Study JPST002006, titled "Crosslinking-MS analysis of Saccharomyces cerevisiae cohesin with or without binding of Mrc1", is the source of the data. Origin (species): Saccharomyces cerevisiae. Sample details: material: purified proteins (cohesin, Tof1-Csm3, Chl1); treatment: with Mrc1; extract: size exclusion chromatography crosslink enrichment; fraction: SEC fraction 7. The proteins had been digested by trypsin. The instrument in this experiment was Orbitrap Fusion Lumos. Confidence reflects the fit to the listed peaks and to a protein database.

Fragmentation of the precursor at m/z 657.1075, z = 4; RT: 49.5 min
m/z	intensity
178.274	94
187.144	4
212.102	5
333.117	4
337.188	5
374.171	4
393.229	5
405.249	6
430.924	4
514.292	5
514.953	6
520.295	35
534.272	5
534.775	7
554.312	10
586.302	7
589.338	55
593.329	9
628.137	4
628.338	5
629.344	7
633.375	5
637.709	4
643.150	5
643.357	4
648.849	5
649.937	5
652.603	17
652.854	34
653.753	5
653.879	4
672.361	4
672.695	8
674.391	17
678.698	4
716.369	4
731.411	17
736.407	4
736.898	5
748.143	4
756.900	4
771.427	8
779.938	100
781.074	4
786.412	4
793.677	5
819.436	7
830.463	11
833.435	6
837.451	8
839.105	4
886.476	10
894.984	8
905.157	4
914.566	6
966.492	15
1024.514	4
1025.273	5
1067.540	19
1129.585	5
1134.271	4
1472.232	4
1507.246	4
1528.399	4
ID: KYLSTPFETPNGLPSSSYLLRVR (prob. 90%)
Modifications: none
Elemental formula: C120H189N31O35
Monoisotopic mass: 2624.3962 Da
Precursor error: +1.8 ppm
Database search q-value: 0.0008
From protein: Topoisomerase 1-associated factor 1 (TOF1, P53840)
Position in protein: 925-947
Order not shown by the fragments: K1-L3, S4-T5, P6-F7, P14-R23
Ions assigned: 212.102 int PN | 374.171 int PFE | 393.229 y10+++ | 405.249 b3 | 430.924 y11+++ | 520.295 y14+++ | 534.272 b9++ | 589.338 y10++ | 593.329 b5 | 652.603 prec-H2O++++ | 652.854 prec-NH3++++ | 674.391 y12++ | 731.411 y13++ | 771.427 y14-NH3++ | 779.938 y14++ | 819.436 b7-H2O | 830.463 y15++ | 837.451 b7 | 886.476 y16-NH3++ | 894.984 y16++ | 966.492 b8 | 1067.540 b9